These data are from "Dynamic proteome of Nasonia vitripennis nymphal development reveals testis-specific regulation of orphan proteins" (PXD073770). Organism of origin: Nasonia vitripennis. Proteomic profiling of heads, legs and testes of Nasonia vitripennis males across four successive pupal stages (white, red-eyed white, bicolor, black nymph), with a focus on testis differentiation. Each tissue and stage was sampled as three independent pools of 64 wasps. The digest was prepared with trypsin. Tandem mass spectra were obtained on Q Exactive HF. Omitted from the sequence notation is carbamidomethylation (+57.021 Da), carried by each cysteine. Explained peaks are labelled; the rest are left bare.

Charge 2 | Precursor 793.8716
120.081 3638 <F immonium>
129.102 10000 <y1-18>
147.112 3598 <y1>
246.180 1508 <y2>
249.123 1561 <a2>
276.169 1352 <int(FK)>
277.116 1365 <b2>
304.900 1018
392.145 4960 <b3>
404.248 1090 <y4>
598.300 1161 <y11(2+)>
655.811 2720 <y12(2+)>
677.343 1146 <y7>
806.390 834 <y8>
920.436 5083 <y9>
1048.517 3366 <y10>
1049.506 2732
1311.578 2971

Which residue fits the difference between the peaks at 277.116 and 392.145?
Gap of 115.029 observed, consistent with residue mass 115.027 for aspartate (D).

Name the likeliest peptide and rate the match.
FEDFKNEGSESAVK (almost certain)

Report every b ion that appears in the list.
b2 and b3.

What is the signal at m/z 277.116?
Assignment for m/z 277.116: b2, i.e. the first 2 residues (FE), charge 1+.

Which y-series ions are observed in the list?
y1, y2, y4, y7, y8, y9, y10, y11 and y12.